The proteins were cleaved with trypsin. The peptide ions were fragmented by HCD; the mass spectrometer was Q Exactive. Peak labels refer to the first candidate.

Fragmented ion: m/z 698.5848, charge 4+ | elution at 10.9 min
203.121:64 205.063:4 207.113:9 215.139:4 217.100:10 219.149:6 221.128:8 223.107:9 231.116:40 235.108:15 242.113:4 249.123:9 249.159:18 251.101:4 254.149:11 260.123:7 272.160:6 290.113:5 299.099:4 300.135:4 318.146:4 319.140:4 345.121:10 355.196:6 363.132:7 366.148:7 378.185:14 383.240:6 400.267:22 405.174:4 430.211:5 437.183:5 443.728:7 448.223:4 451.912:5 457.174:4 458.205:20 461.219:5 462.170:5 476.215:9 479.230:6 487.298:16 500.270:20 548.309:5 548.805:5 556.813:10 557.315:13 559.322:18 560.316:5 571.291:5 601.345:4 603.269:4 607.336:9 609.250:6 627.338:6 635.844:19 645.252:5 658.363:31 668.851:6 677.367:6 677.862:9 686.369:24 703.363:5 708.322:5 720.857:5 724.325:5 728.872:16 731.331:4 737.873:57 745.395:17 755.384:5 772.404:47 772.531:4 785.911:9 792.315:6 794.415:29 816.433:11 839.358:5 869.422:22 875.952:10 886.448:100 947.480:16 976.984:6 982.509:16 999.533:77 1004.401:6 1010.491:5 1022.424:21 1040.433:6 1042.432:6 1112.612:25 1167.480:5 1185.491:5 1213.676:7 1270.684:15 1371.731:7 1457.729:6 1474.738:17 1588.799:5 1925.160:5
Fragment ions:
400.27	y3
487.30	y4
601.35	y5
658.36	y6
772.40	y7
886.45	y8
443.73	y8 2+
999.53	y9
500.27	y9 2+
1112.61	y10
556.81	y10 2+
607.34	y11 2+
1270.68	y12
635.84	y12 2+
1371.73	y13
686.37	y13 2+
1474.74	y14
737.87	y14 2+
794.42	y15 2+
875.95	y16 2+
231.12	b2
378.19	b3
479.23	b4
724.33	b7
839.36	b8
1040.43	b11
383.24	y3-NH3
755.38	y7-NH3
869.42	y8-NH3
982.51	y9-NH3
627.34	y12-NH3 2+
677.37	y13-H2O 2+
677.86	y13-NH3 2+
728.87	y14-H2O 2+
461.22	b4-H2O
1022.42	b11-H2O
1185.49	b12-H2O
203.12	a2
205.06	internal-CT
215.14	internal-TL
217.10	internal-IC
221.13	internal-FT-CO
223.11	internal-SY-CO
242.11	internal-TGT-H2O
249.12	internal-FT
251.10	internal-SY
254.15	internal-GTL-H2O
260.12	internal-TGT
272.16	internal-GTL
300.14	internal-ICT-H2O
318.15	internal-ICT
363.13	internal-CTGT
557.32	y10 2+ isotope
Rank 1: MVFTSSADGGSYICTGTLLNNGNSPKR picked at isotope +1
P(correct): 0.99
Not ruled out: nothing close
PTMs: none
Calculated mass: 2789.3113 Da
Share of listed intensity explained: 73%
Cleavages seen: 19 of 26
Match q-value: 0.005
Residues the ladder does not order: M1-V2, S5-A7, G9-S11, P25-R27